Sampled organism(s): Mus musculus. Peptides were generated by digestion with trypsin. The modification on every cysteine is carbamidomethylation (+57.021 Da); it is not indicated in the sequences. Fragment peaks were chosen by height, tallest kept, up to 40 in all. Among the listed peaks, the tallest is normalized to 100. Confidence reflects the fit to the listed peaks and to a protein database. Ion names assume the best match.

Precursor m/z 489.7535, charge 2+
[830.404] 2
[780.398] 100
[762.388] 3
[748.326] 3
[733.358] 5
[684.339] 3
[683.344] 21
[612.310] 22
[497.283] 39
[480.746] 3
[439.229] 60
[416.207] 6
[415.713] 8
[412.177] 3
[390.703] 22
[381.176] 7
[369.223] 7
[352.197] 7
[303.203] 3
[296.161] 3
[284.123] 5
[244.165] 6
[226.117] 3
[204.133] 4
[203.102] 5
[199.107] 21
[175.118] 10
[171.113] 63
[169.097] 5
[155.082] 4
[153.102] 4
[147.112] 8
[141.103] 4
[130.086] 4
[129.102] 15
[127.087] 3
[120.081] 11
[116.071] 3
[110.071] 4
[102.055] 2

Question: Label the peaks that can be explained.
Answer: 780.398 [y8], 171.113 [a2], 439.229 [y9++], 497.283 [y5], 612.310 [y6], 390.703 [y8++], 199.107 [b2], 683.344 [y7], 175.118 [y1], 381.176 [internal PPAN(+0.98)], 369.223 [y3], 352.197 [y3-NH3], 169.097 [internal PA], 284.123 [internal PAN(+0.98)], 141.103 [internal PA-CO], 480.746 [parent-H2O++], 296.161 [b3], 226.117 [internal GAP]

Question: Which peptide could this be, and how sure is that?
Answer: TPPAN(+0.98)GAPPR
Match confidence: almost certain, 99%
Lower-ranked matches: none close

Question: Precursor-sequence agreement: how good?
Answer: The deviation from the calculated m/z of 489.7538 is -0.6 ppm.

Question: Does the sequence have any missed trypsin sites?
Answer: Zero missed sites.

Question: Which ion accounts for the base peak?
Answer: m/z 780.398 is due to y8, that is, the last 8 residues (PANGAPPR), charge 1+.